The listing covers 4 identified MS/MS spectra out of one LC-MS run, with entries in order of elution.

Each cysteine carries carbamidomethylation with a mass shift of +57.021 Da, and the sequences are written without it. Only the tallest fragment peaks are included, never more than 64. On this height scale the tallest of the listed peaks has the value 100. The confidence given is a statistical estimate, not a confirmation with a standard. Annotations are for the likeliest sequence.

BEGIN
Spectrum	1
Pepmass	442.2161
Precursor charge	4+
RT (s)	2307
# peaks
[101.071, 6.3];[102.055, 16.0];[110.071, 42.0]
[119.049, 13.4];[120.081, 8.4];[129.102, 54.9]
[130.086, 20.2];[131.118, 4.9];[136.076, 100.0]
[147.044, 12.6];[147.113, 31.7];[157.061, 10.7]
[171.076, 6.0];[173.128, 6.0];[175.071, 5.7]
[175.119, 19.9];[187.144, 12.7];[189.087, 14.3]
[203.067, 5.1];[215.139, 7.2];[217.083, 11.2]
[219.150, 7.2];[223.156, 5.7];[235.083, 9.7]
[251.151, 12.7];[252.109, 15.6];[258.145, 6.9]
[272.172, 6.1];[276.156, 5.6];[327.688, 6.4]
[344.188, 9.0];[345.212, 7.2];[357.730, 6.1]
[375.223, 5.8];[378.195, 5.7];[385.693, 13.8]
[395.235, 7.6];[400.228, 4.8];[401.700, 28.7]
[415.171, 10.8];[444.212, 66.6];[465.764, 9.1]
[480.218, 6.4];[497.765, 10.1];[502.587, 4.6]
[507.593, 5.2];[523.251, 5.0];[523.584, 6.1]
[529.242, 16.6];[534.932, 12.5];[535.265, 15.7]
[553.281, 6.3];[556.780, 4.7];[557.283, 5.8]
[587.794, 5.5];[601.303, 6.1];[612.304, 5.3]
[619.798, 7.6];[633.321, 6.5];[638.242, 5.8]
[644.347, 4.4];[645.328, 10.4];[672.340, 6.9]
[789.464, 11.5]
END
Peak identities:
y1 +K 147.113
y2 +E 276.156
y3 +V 375.223
y8^2 497.765
y10^2 +DE 619.798
y13^3 +NHI 534.932
b3 +YNH 415.171
y1-H2O 129.102
y1-NH3 130.086
y2-H2O 258.145
y8-CH4SO^2 465.764
y9-H2O^2 553.281
internal NHID 480.218
imm. E 102.055
imm. H 110.071
imm. Y 136.076
y13^3 isotope 535.265
Suggested sequence: YNHIDESEM(ox)KKVEK - 99%
Modifications: oxidation on M9
Calculated mass: 1764.8353 Da
Intensity explained: 44%
Species: Homo sapiens
Neutral mass: 1764.835 Da

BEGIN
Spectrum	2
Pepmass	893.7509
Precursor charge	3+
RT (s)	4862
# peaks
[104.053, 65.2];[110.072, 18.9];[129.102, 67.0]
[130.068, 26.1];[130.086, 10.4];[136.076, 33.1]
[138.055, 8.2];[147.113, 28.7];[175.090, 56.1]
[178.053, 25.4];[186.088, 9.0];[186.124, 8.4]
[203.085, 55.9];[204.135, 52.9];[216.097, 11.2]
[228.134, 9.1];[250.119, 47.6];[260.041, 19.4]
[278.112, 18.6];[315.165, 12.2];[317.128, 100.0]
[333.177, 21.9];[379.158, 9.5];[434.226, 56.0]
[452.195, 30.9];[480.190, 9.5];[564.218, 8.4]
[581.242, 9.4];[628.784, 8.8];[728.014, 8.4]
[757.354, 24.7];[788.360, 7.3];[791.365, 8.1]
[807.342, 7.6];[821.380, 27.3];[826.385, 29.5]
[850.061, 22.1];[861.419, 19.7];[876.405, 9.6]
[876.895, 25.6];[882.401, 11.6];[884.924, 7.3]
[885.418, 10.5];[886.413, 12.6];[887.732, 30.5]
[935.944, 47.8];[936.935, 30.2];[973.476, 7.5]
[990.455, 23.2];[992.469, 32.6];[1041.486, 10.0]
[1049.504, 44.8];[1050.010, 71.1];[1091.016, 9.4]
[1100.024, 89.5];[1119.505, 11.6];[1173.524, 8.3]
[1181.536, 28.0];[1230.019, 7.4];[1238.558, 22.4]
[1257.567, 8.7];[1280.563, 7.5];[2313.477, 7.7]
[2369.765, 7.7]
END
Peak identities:
y1 +K 147.113
y2 +G 204.135
y3 +E 333.177
y4 +T 434.226
y8 861.419
y9 +E 990.455
y10 +E 1119.505
y11^2 +H 628.784
y13^2 +KE 757.354
y15^2 +GA 821.380
y16^2 +Q 885.418
y17^2 +T 935.944
y18^2 +L 992.469
y19^2 +N 1049.504
y20^2 +T 1100.024
y22^2 +NY 1238.558
b2 +MA 203.085
b3 +N 317.128
b4 +Y 480.190
b5 +T 581.242
b21^2 1173.524
y1-H2O 129.102
y1-NH3 130.086
y2-H2O 186.124
y3-H2O 315.165
y16-H2O^2 876.405
y16-NH3^2 876.895
y20-H2O^2 1091.016
b5-NH3 564.218
b23-H2O^2 1257.567
a2 175.090
a4 452.195
precursor-NH3^3 887.732
internal AN 186.088
internal TN 216.097
internal NL 228.134
internal NY-CO 250.119
internal NY 278.112
internal NYT 379.158
imm. M 104.053
imm. H 110.072
imm. Y 136.076
y19^2 isotope 1050.010
Suggested sequence: MANYTNLTQGAKEHEEAENITEGK with an M+1 precursor - 90%
Modifications: none
Calculated mass: 2677.2290 Da
Intensity explained: 81%
Species: Homo sapiens
Neutral mass: 2678.231 Da (M+1 peak)

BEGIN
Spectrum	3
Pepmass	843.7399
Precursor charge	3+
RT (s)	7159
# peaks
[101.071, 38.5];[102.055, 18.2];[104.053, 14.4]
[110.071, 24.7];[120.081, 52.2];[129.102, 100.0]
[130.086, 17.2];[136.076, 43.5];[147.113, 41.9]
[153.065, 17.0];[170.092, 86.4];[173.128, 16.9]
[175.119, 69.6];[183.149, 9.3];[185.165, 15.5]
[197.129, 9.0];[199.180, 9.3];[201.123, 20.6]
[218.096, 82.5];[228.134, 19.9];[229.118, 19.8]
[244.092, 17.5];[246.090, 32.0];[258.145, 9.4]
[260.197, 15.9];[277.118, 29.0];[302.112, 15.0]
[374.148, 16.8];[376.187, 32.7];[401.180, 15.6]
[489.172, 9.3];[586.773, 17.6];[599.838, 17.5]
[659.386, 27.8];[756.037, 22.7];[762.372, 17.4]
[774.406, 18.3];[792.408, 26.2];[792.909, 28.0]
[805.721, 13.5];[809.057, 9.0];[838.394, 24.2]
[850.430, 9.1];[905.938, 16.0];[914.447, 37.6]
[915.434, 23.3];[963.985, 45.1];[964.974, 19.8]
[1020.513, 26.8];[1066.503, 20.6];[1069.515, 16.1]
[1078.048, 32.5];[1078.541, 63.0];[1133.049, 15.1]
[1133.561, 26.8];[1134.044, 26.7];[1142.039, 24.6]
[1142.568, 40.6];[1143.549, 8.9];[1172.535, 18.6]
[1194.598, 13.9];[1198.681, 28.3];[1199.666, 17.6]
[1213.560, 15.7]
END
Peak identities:
y1 +R 175.119
y5 659.386
y6 +D 774.406
y8 +YE 1066.503
y9 +K 1194.598
y12^2 +FKN 792.408
y14^2 +ED 914.447
y15^2 +V 963.985
y16^2 +L 1020.513
y17^2 +D 1078.048
b2 +NM 246.090
b3 +Q 374.148
b4 +D 489.172
y14-NH3^2 905.938
y17-NH3^2 1069.515
y18-H2O^2 1133.049
y18-NH3^2 1133.561
a2 218.096
imm. Q 101.071
imm. E 102.055
imm. M 104.053
imm. F 120.081
imm. Y 136.076
y12^2 isotope 792.909
y17^2 isotope 1078.541
Suggested sequence: NMQDLVEDFKNKYEDEINKR with an M+1 precursor - 90%
Modifications: none
Calculated mass: 2527.2013 Da
Intensity explained: 47%
Species: Homo sapiens
Neutral mass: 2528.198 Da (M+1 peak)

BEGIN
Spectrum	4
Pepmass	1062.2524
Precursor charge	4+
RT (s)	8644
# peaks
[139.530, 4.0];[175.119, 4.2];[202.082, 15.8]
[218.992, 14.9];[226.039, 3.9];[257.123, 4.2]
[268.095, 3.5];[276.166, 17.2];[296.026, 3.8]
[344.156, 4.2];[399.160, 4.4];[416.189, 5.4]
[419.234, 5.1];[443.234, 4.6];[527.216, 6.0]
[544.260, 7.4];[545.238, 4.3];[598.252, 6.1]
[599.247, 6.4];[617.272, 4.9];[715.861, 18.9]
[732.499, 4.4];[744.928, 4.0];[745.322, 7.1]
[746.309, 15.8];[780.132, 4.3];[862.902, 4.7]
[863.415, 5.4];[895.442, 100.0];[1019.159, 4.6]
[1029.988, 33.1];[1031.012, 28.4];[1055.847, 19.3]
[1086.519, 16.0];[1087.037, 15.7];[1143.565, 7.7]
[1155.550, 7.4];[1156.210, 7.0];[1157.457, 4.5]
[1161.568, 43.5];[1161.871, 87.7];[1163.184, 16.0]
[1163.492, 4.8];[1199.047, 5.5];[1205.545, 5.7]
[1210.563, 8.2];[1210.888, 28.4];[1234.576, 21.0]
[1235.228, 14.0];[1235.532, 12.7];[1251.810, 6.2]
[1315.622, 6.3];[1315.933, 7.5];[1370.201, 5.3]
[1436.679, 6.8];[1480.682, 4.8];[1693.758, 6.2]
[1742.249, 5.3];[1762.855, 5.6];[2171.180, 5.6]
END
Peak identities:
y1 +R 175.119
y2 +T 276.166
y13^2 715.861
y16^2 +PFD 895.442
y19^2 +PGD 1029.988
y20^2 +L 1086.519
y30^3 1161.568
y31^3 +F 1210.563
b2 +SN 202.082
b6 545.238
b5-H2O 399.160
b6-H2O 527.216
b7-H2O 598.252
b7-NH3 599.247
b8-H2O 745.322
b8-NH3 746.309
internal GQA 257.123
internal TGGQ 344.156
y31^3 isotope 1210.888
Suggested sequence: SNTGGQAFPQCVFDHWQILPGDPFDNSSRPSQVVAETR with an M+1 precursor - 85%
Modifications: only the fixed ones
Calculated mass: 4243.9770 Da
Intensity explained: 46%
Species: Homo sapiens
Neutral mass: 4244.980 Da (M+1 peak)

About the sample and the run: This one is from Homo sapiens. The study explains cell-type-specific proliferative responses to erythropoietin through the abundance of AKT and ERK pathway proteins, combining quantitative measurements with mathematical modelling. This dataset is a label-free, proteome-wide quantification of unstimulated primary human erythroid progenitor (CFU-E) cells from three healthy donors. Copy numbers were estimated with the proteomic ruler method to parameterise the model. Experimental condition: strain: primary erythroid progenitor (CFU-E) cells; material: whole cell lysate; clinical group: healthy donor; treatment: unstimulated, growth factor deprived; method: label-free LC-MS/MS, Q Exactive. The protease used was trypsin. MS2 fragmentation method: HCD.